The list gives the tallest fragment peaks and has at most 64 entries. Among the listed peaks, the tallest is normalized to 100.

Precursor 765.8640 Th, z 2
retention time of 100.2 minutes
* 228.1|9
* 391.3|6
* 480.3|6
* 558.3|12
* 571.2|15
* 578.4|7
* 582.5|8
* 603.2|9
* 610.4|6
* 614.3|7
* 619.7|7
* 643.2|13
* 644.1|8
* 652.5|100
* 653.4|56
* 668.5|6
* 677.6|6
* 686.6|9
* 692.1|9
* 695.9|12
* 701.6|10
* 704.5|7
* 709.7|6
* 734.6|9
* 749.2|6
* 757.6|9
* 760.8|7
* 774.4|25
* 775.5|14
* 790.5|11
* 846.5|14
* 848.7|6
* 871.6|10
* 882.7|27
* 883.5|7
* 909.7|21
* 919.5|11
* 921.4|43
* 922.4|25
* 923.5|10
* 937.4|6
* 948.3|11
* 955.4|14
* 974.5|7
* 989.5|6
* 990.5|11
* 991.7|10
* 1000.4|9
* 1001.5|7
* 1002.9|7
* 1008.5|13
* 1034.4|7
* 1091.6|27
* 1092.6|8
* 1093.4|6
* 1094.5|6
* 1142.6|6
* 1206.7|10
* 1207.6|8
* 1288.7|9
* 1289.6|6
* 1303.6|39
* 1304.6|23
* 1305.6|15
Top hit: LNPDGLFTDYYGR - 99%
Modifications: none
Formula: C70H99N17O22
Calculated mass: 1529.7151 Da
Mass error: -1.1 ppm
Intensity explained: 42%
Bonds covered: 7 of 12
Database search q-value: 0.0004
Taxon: Homo sapiens
Observed mass: 1529.713 Da
Residues whose order the peaks leave open: G5-L6, T8-D9, Y10-R13
Peak assignments:
228.1,b2
480.3,b5-NH3
558.3,y4
610.4,b6
652.5,y11^2
709.7,y12^2
774.4,y6
775.5,y6 13C
921.4,y7
922.4,y7 13C
1091.6,y9
1092.6,y9 13C
1206.7,y10
1207.6,y10 13C
1303.6,y11
1304.6,y11 13C

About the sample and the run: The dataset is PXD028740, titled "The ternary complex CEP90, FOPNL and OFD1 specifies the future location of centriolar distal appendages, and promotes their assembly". The analysed material came from Homo sapiens. The sample: strain: HEK293 Flp-In T-REx; material: centrosome-nucleus complexes; extract: streptavidin pull-down (BioID). enzyme=trypsin. The mass spectrometer used was Orbitrap Fusion, with CID as the fragmentation method. MS2 resolution: low (0.5 m/z tolerance).